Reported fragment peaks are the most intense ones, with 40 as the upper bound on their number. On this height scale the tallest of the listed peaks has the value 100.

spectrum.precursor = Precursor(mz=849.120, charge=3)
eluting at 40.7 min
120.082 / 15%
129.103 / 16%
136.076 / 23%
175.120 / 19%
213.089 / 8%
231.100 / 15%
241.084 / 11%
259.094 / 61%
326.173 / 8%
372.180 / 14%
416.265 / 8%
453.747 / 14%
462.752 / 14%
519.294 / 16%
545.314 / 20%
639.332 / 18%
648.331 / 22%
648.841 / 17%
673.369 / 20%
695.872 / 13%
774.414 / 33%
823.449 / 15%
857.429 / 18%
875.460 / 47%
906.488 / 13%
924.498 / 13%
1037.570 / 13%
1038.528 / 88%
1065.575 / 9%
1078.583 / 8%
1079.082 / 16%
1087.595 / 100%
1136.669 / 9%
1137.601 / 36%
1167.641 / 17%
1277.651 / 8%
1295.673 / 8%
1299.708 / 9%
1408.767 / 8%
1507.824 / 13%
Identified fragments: 1087.595 (y19++), 1038.528 (y8), 259.094 (b2), 875.460 (y7), 1137.601 (y9), 774.414 (y6), 136.076 (Imm-Y), 648.331 (b12++), 545.314 (y4), 673.369 (y5), 175.120 (y1), 639.332 (b12-H2O++), 1079.082 (y19-NH3++), 231.100 (a2), 372.180 (b3), 1507.824 (b14), 695.872 (b13-H2O++), 241.084 (b2-H2O), 1065.575 (b10), 1408.767 (b13), 1078.583 (y19-H2O++), 416.265 (y3), 1295.673 (b12), 1277.651 (b12-H2O)
Candidate sequences: {"EEIPGGQRVVETLVYTTQEIQR": 0.99}
Calculated monoisotopic mass: 2544.3184 Da | Bonds covered: 12 of 21 | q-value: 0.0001 | Source protein: 3-isopropylmalate dehydrogenase (leuB, A0A1M6E4N2) | Protein positions: 149-170 | Residues whose order the peaks leave open: P4-V10, E11-T12, I20-Q21

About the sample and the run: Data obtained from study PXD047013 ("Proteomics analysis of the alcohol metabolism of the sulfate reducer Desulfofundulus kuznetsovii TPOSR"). Source species: Desulfofundulus sp. TPOSR. Recorded for this sample: strain: TPOSR (DSM 110707); genome: GCF_011393055.1; material: cells; treatment: lactate (20 mM) as electron donor; time: mid-exponential phase. Protease used: trypsin. Measured on Orbitrap Exploris 480 (HCD).